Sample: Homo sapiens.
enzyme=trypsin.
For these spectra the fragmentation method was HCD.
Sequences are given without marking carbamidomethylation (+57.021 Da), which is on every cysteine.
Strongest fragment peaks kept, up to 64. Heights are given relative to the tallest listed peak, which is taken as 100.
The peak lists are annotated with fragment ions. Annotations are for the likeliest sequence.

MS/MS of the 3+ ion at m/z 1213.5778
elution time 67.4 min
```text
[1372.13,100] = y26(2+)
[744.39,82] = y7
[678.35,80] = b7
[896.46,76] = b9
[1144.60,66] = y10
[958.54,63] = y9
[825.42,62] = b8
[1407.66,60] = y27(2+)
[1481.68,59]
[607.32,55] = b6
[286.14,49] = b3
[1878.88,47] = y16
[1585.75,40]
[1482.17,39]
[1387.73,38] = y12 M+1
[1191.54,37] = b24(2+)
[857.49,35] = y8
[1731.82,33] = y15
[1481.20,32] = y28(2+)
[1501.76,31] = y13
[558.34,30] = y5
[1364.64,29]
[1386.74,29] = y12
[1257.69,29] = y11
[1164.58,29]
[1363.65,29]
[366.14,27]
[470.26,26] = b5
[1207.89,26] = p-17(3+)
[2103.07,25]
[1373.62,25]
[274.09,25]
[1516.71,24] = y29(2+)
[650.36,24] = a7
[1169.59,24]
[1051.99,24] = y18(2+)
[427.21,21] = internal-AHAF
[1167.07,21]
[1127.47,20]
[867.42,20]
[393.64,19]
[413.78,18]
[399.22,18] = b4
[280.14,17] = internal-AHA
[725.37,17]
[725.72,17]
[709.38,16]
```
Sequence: DGLLAHAFAPGTGVGGDSHFDDDELWTLGEGQVVR - 99%
Chemical formula: C160H236N44O54
Mass error: +1.2 ppm
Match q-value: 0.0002
Organism: Homo sapiens
Observed mass: 3637.712 Da
Residues whose order the peaks leave open: D1-L3, P10-D17, S18-H19, G29-E30, G31-R35